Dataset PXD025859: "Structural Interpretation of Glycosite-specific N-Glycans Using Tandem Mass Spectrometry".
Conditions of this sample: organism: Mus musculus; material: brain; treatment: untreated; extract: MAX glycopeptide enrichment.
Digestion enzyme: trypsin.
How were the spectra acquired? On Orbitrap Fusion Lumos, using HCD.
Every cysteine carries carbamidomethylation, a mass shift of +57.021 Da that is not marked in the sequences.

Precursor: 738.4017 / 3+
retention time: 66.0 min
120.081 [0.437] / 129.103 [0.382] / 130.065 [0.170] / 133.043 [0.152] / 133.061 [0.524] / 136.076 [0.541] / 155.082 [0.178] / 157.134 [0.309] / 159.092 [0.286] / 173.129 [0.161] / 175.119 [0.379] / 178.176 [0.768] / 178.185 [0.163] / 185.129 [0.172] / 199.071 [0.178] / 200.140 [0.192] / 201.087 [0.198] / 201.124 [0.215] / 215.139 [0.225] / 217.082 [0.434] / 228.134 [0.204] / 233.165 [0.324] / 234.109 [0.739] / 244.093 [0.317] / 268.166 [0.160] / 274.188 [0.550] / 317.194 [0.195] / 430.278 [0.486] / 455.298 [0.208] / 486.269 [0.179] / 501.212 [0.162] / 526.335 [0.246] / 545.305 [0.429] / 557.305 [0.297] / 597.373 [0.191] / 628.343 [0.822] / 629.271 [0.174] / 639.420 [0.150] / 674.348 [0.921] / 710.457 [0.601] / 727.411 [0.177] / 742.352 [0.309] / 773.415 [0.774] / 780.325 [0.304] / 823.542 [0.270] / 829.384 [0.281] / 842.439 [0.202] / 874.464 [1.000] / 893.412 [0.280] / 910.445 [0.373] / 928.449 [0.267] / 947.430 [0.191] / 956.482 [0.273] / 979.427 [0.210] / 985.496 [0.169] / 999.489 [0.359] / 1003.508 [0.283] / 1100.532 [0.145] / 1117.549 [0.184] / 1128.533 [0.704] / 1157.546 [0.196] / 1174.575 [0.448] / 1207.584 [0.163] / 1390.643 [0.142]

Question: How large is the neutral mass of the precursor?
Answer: That works out to 2212.183 Da: (m/z − 1.00728) × 3.

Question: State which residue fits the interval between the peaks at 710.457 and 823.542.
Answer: The spacing of 113.085 matches leucine or isoleucine (L/I), whose residue mass is 113.084.

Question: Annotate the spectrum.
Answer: y1+ +R = 175.12; y3+ +AA = 317.19; y4+ +I = 430.28; y5+ +D = 545.31; y6+ +E = 674.35; y7+ +V = 773.42; y8+ +T = 874.46; y9+ +E = 1003.51; y10+ +N = 1117.55; y11+ +G = 1174.58; y13+ +SE = 1390.64; b2+ +AI = 185.13; b7+ = 597.37; b8+ +I = 710.46; b9+ +I = 823.54; y9-H2O+ = 985.50; y10-NH3+ = 1100.53; y11-NH3+ = 1157.55; a2+ = 157.13

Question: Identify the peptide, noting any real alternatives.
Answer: AIAKGVGIISEGNETVEDIAAR
Estimated confidence: 99%
Competing matches: none in contention